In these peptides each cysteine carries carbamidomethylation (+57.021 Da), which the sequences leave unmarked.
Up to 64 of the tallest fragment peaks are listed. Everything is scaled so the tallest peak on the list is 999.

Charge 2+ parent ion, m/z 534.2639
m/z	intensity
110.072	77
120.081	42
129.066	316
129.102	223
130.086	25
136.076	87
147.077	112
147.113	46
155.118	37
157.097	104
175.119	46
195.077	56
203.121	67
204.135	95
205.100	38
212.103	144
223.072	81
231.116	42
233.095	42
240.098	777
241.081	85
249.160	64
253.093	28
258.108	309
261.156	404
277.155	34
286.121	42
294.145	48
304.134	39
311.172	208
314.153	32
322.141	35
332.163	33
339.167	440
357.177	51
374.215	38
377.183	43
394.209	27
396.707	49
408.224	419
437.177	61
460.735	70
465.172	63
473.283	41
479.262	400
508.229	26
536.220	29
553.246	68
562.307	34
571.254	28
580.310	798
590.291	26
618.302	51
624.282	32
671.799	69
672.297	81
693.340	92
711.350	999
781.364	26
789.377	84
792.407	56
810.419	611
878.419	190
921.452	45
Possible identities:
* EQVMTAFGGK [confident]
Theoretical neutral mass: 1066.5117 Da; Matched intensity: 73%; Residues whose order the peaks leave open: E1-Q2
Interpreted peaks:
mz,ion
120.081,imm. F
129.102,y1-H2O
130.086,y1-NH3
147.113,y1
203.121,internal-VM-CO
204.135,y2
205.100,internal-MT-CO
231.116,internal-VM
233.095,internal-MT
240.098,b2-H2O
241.081,b2-NH3
258.108,b2
261.156,y3
286.121,internal-MTA-H2O
304.134,internal-MTA
314.153,internal-VMT-H2O
332.163,internal-VMT
339.167,b3-H2O
357.177,b3
377.183,internal-TAFG
396.707,y8-H2O^2
408.224,y4
460.735,y9-H2O^2
479.262,y5
571.254,b5-H2O
580.310,y6
693.340,y7-H2O
711.350,y7
792.407,y8-H2O
810.419,y8
921.452,y9-NH3

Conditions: The sample under study is from Homo sapiens. Ions fragmented via HCD.